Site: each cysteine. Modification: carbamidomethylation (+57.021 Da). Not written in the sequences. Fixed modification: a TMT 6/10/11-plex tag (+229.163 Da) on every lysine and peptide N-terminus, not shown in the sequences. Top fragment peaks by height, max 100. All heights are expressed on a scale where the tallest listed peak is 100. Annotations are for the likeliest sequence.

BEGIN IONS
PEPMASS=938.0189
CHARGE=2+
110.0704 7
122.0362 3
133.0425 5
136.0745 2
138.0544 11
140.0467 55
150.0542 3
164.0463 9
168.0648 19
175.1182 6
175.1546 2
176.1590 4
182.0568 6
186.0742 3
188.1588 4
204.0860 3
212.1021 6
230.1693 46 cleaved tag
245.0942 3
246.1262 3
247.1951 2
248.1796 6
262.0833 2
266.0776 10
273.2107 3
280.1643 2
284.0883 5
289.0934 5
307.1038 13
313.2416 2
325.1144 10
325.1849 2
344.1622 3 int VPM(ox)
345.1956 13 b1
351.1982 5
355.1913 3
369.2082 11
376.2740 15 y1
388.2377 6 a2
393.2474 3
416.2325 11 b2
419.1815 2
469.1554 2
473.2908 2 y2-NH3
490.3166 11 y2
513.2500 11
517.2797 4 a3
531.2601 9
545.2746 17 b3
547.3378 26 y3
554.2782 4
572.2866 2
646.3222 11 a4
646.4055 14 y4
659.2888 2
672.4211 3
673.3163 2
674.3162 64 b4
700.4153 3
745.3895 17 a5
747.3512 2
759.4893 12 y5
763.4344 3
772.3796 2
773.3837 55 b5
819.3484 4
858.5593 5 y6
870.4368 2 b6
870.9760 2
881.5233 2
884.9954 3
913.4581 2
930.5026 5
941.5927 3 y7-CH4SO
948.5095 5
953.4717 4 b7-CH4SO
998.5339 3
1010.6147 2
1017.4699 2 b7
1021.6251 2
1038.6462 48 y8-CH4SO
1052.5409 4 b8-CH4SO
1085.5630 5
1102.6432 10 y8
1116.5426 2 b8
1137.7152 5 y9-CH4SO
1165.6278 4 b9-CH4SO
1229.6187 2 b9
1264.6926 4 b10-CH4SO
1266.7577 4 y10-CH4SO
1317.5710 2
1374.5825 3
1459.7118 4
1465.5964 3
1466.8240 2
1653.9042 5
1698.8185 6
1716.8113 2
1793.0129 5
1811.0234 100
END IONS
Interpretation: DAEEVPM(ox)VLVGNK (confidence 0.99)
Modifications: oxidation on M7
Formula: C76[13C]8H141N17[15N]2O26S
Calculated mass: 1874.0225 Da
Precursor mass error: +0.4 ppm
Explained intensity: 49%
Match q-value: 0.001
Source protein: small monomeric GTPase (NEMVEDRAFT_v1g247341, A7STP5)
Residues: 105-117
Protein's organism: Nematostella vectensis
Observed mass: 1874.023 Da
Residues the ladder does not order: none

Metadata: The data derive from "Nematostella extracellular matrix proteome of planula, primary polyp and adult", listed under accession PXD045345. Source organism: Nematostella vectensis. Experimental condition: material: decellularized mesoglea (extracellular matrix). The protein sample was treated with trypsin for digestion. Analysis was carried out on Q Exactive.